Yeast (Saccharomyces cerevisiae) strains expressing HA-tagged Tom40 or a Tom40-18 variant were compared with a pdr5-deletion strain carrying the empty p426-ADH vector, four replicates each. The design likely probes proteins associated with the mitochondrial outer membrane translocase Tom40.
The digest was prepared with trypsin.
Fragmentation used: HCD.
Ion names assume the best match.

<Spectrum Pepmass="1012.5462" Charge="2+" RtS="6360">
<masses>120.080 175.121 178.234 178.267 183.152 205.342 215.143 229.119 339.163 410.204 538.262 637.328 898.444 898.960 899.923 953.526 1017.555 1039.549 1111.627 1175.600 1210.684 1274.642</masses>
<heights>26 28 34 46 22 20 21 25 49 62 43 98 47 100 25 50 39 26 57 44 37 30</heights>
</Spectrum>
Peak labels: 175.121 is y1 +R; 1017.555 is y9; 1175.600 is y11 +GT; 339.163 is b3 +[Gln->pyro-Glu]-QIN; 410.204 is b4 +A; 538.262 is b5 +Q; 637.328 is b6 +V; 1210.684 is y12-CH4SO
Best match: [Gln->pyro-Glu]-QINAQVIVGTPGTVLDLM[Oxidation]R 90%
Chemical formula: C88H150N24O28S
Calculated mass: 2023.0772 Da
Bond coverage: 7 of 18
Precursor neutral mass: 2023.078 Da